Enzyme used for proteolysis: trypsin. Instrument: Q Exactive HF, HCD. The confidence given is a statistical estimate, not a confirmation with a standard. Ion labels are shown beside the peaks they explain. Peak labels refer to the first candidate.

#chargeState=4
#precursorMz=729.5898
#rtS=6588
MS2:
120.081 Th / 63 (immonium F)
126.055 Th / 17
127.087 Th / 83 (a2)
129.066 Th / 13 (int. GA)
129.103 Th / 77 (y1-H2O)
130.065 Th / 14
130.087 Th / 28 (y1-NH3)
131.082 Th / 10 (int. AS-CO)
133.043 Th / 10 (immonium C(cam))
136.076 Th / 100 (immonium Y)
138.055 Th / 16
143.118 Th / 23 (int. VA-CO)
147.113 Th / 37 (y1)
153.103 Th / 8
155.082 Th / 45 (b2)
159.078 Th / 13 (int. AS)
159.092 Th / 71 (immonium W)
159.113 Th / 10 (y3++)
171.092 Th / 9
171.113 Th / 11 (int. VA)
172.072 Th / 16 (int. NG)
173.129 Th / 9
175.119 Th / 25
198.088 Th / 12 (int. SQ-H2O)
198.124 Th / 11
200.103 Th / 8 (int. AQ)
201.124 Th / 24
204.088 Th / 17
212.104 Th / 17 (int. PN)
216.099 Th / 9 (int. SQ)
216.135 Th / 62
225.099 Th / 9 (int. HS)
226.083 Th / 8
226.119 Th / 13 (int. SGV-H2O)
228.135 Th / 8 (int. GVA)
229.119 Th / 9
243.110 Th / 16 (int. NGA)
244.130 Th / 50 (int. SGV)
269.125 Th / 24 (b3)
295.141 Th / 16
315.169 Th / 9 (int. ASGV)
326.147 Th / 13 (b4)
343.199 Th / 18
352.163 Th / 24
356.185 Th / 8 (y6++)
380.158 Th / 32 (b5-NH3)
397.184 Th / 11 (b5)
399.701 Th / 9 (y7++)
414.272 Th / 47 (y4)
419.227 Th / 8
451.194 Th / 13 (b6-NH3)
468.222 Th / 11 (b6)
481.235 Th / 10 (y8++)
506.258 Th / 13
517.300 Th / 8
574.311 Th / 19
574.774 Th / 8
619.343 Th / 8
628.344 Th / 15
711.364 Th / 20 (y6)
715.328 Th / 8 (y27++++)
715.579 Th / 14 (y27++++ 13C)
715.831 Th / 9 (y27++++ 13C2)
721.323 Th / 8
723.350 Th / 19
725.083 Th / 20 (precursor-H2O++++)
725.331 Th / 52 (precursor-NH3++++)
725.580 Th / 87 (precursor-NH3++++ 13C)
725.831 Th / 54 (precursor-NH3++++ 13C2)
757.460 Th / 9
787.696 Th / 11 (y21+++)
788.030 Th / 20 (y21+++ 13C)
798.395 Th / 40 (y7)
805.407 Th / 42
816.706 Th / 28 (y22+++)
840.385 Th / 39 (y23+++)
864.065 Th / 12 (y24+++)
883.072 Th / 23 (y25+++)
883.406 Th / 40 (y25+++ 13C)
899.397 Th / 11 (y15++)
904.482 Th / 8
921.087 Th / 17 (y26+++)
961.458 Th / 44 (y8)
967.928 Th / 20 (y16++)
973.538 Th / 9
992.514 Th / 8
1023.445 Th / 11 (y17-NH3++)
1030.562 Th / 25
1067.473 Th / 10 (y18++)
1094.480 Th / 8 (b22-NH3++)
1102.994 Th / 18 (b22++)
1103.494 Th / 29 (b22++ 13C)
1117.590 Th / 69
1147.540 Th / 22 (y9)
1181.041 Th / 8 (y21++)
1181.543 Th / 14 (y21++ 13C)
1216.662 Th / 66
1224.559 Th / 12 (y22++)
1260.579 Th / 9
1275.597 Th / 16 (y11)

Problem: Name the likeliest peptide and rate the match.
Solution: GPNGAASGVAAQHSQC[Carbamidomethyl]FGAWYSHC[Carbamidomethyl]PGLK
Certainty: confident